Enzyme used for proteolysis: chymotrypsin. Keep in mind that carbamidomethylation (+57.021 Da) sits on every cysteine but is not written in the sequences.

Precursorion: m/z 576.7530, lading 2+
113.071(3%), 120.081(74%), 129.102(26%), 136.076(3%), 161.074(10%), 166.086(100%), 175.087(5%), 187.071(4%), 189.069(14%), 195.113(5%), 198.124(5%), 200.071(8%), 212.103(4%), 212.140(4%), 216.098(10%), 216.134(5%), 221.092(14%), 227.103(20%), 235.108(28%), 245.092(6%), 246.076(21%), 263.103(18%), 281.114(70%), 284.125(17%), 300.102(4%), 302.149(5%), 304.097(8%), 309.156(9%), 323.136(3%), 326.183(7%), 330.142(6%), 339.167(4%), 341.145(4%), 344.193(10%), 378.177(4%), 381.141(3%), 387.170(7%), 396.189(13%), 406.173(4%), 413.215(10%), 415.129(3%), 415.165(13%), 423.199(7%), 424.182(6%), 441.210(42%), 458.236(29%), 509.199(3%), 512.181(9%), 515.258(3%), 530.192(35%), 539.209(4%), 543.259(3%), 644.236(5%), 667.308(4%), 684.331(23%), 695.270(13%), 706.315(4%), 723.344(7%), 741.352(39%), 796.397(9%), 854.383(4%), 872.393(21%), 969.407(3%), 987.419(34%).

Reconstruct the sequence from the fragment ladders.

Taking the precursor at m/z 576.7530 with its charge of 2+, we get a neutral mass of 1151.491 Da.

Stepping through the y ions from the C-terminus, beginning from water plus a proton (19.018):
y1 166.086: +147.068 = F
y2 281.114: +115.028 = D
y 695.270: +414.156 = residues left unassigned
Between the last y ion and the whole peptide (MH+): 457.23 = residues left unassigned

With a proton (1.007) as the starting point, the b ladder from the N-terminus reads:
b2 216.134: +215.127 = a gap consistent with K + S
b3 344.193: +128.059 = Q
b4 458.236: +114.043 = N
b6 684.331: +226.095 = a gap consistent with E + P
b7 741.352: +57.021 = G
b8 872.393: +131.041 = M
b9 987.419: +115.026 = D
Taking water and the last b ion from MH+ leaves 147.07 = F

Result: [215.127]QN[226.095]GMDF, incomplete where a mass is shown.

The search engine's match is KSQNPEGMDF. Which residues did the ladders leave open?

KS weighs 215.127, for the gap of 215.127.
PE weighs 226.095, for the gap of 226.095.
Calculated mass 1151.492 Da; observed 1151.491 Da.

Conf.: 0.99
Assignments:
- 120.08: imm F
- 161.07: int. GM-CO
- 166.09: y1
- 187.07: int. EG
- 189.07: int. GM
- 198.12: b2-H2O
- 212.10: int. NP
- 216.10: int. SQ
- 216.13: b2
- 227.10: int. PE
- 263.10: y2-H2O
- 281.11: y2
- 284.13: int. PEG
- 304.10: int. GMD
- 323.14: int. NPE-H2O
- 326.18: b3-H2O
- 330.14: int. SQN
- 341.15: int. NPE
- 344.19: b3
- 415.17: int. PEGM
- 441.21: b4-NH3
- 458.24: b4
- 530.19: int. PEGMD
- 667.31: b6-NH3
- 684.33: b6
- 695.27: y6
- 723.34: b7-H2O
- 741.35: b7
- 854.38: b8-H2O
- 872.39: b8
- 969.41: b9-H2O
- 987.42: b9